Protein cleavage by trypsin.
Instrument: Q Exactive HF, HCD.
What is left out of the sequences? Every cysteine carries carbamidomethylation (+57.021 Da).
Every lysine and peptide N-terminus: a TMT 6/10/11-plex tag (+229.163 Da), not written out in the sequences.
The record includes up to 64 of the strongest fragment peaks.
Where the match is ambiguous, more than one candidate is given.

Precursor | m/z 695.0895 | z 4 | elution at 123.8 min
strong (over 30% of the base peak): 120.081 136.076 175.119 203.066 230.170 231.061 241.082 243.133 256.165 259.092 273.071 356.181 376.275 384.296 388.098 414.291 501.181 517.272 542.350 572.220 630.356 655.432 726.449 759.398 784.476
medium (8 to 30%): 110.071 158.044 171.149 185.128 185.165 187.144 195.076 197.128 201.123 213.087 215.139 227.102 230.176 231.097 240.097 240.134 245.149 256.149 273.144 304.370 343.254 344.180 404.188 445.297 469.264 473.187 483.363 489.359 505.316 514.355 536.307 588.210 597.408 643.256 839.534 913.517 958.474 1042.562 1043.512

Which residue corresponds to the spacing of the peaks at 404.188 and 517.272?
The match is leucine or isoleucine (L/I): gap 113.084, residue mass 113.084.

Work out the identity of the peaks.
b3+ 542.350
b4+ 655.432
y4+ 517.272
y1+ 175.119
cleaved tag 230.170
b5+ 784.476
y5+ 630.356
b2+ 414.291
y6+ 759.398
y3+ 404.188
b6+ 913.517
b1+ 343.254
b7+ 1042.562
y9-CH4SO+ 1043.512
a3+ 514.355

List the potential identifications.
  IAQLEEELEEEQSNM(+15.99)ELLNDR (prob. 99%)

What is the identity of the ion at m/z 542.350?
m/z 542.350 = b3+; the first 3 residues (IAQ), charge 1+.